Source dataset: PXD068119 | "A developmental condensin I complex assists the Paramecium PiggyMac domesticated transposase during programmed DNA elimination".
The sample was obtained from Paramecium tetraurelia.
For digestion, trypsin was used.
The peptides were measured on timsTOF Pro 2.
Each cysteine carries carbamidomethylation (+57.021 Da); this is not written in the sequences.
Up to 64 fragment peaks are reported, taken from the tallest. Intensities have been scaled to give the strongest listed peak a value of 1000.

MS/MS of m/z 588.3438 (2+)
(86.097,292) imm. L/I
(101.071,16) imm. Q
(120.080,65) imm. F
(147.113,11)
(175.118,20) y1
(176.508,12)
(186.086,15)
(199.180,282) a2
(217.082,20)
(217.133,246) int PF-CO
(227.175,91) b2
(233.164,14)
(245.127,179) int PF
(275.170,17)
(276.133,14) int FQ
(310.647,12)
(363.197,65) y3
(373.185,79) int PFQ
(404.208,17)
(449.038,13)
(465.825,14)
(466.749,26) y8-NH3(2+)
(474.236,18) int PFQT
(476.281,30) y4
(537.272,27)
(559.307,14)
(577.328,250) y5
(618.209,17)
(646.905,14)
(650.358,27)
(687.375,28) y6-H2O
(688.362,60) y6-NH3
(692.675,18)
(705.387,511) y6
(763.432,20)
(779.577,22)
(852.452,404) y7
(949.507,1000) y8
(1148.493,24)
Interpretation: ILPFQTLTSR (near certain)
Formula: C54H90N14O15
Calculated mass: 1174.6710 Da
Error: +1.7 ppm
Bonds covered: 7 of 9
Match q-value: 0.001
Neutral mass: 1174.673 Da
Residues the ladder does not order: T8-S9